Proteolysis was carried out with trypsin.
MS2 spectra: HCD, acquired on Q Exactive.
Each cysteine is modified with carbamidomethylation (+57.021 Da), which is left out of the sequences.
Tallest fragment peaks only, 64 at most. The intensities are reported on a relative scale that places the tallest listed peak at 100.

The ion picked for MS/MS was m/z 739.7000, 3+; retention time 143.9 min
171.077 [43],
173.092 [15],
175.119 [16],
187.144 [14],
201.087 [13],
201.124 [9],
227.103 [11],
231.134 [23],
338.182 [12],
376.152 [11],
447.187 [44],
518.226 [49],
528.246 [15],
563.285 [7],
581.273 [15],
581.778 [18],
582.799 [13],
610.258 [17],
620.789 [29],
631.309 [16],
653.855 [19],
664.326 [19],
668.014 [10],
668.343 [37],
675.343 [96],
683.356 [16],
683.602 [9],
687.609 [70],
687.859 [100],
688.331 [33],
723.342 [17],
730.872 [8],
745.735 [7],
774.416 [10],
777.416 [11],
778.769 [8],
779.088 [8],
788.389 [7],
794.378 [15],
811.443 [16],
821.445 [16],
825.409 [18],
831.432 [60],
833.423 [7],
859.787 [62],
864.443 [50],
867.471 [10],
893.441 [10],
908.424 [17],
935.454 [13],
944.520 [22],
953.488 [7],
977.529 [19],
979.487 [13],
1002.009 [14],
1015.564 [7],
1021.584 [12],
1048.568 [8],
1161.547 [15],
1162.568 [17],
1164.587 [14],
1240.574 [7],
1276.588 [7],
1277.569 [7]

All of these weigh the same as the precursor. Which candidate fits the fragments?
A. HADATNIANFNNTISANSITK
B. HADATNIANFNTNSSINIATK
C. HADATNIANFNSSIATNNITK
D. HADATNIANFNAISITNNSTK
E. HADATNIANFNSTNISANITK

Pick D, HADATNIANFNAISITNNSTK. Matched b and y ions by option: 6 for A, 6 for B, 6 for C, 13 for D and 6 for E.

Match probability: 0.99
Peak assignments:
231.134  y2-NH3
528.246  b10^2+
563.285  y5
610.258  b6
620.789  b12^2+
664.326  y6
723.342  b7
777.416  y7
794.378  b8
864.443  y8
908.424  b9
977.529  y9
1048.568  y10
1240.574  b12